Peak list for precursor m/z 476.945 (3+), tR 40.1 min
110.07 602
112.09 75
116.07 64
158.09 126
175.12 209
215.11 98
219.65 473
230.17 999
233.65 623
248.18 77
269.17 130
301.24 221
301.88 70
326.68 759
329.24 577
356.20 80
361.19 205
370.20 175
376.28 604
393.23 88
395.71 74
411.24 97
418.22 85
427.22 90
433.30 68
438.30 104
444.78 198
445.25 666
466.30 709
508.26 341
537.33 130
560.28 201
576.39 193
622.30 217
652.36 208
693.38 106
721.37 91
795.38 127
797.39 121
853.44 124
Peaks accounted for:
* 376.28 = y1
* 576.39 = y3
* 329.24 = b1
* 466.30 = b2
* 233.65 = b2(2+)
* 537.33 = b3
* 269.17 = b3(2+)
* 652.36 = b4
* 326.68 = b4(2+)
* 370.20 = b5(2+)
* 853.44 = b6
* 427.22 = b6(2+)
* 361.19 = b5-18(2+)
* 418.22 = b6-18(2+)
* 301.24 = a1
* 438.30 = a2
* 110.07 = Imm-H
* 230.17 = tag ion
Putative IDs:
* (+229.16)-VHADSNVTK(+229.16) | firm
PTMs: a TMT 6/10/11-plex tag on the N-terminus and a TMT 6/10/11-plex tag on K9; Formula: C56[13C]8H107N15[15N]2O19; Calculated monoisotopic mass: 1427.8138 Da; Bond coverage: 7 of 8; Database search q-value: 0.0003; Protein match: Coiled-coil domain-containing protein 141 (Ccdc141, E9Q8Q6); Location: 1350-1358; Taxon: Mus musculus; Measured neutral mass: 1427.813 Da; Residues the ladder does not order: V7-T8

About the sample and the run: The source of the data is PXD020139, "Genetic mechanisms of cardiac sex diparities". Taxonomy: Mus musculus. Sample conditions: material: heart; mixed conditions: sexes and strains or genotypes in one TMT set; fraction: 3. Peptides were produced with trypsin as the protease. The measurements used Q Exactive HF as the mass spectrometer and HCD for fragmentation.